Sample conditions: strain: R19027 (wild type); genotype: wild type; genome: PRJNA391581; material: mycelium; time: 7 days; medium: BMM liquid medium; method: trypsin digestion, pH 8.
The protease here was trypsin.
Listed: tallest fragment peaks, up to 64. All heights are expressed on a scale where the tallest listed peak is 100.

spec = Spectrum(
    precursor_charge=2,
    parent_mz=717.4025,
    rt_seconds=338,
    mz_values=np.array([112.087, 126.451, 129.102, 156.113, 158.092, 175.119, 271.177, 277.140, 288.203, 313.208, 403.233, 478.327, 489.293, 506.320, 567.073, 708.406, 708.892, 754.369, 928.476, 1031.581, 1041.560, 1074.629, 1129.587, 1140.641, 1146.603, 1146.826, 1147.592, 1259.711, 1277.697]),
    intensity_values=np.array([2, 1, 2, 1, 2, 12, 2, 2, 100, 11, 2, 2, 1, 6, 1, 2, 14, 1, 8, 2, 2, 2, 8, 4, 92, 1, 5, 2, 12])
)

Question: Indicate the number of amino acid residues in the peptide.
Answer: Length: 12 residues.

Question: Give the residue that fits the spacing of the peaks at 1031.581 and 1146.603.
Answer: Taking the difference yields 115.022, in agreement with aspartate (D), residue mass 115.027.

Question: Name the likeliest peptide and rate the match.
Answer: RHVLPGNKEDIR
Match probability: 99%

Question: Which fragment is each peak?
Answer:
175.119  y1
288.203  y2
403.233  y3
928.476  y8
1041.560  y9
1140.641  y10
1277.697  y11
506.320  b4
1031.581  b9
1146.603  b10
158.092  y1-NH3
271.177  y2-NH3
277.140  b2-NH3
489.293  b4-NH3
1129.587  b10-NH3
478.327  a4
708.406  precursor-H2O^2
708.892  precursor-NH3^2
112.087  imm R-NH3

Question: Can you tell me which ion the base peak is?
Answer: m/z 288.203 is assigned as y2, that is, the last 2 residues (IR), charge 1+.

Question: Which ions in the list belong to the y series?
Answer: y1, y2, y3, y8, y9, y10 and y11.

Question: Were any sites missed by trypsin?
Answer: Total missed: 2 (after R1 and K8).

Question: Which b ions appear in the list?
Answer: b4, b9 and b10.